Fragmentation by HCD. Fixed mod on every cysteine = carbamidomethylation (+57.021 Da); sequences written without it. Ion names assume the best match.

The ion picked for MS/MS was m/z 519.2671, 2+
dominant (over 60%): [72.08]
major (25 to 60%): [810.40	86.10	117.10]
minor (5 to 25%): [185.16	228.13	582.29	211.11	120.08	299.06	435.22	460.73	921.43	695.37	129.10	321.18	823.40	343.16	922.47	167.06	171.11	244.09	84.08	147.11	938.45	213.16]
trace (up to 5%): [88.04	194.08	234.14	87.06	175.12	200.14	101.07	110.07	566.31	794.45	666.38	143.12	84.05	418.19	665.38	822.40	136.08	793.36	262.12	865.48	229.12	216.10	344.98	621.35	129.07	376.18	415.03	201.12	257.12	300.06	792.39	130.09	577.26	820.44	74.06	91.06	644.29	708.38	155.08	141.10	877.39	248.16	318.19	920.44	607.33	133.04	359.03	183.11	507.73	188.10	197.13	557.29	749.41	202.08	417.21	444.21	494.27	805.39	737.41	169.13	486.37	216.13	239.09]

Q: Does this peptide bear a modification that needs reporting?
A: Negative.

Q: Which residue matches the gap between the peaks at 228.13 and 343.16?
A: The observed gap, 115.03, agrees with the residue mass of aspartate (D), 115.03.

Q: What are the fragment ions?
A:
- 147.11: y1
- 234.14: y2
- 321.18: y3
- 435.22: y4
- 582.29: y5
- 695.37: y6
- 810.40: y7
- 938.45: y8
- 228.13: b2
- 343.16: b3
- 129.10: y1-H2O
- 130.09: y1-NH3
- 216.13: y2-H2O
- 417.21: y4-H2O
- 418.19: y4-NH3
- 792.39: y7-H2O
- 920.44: y8-H2O
- 921.43: y8-NH3
- 460.73: y8-H2O 2+
- 211.11: b2-NH3
- 200.14: a2
- 201.12: internal-DL-CO
- 202.08: internal-NS
- 216.10: internal-QD-CO
- 229.12: internal-DL
- 244.09: internal-QD
- 262.12: internal-FN
- 376.18: internal-DLF
- 72.08: V immonium
- 84.05: Q-NH3 immonium
- 84.08: K-NH3 immonium
- 86.10: L/I immonium
- 87.06: N immonium
- 88.04: D immonium
- 101.07: Q immonium
- 120.08: F immonium

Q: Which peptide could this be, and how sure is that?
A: VQDLFNSSK
Estimated probability: 99%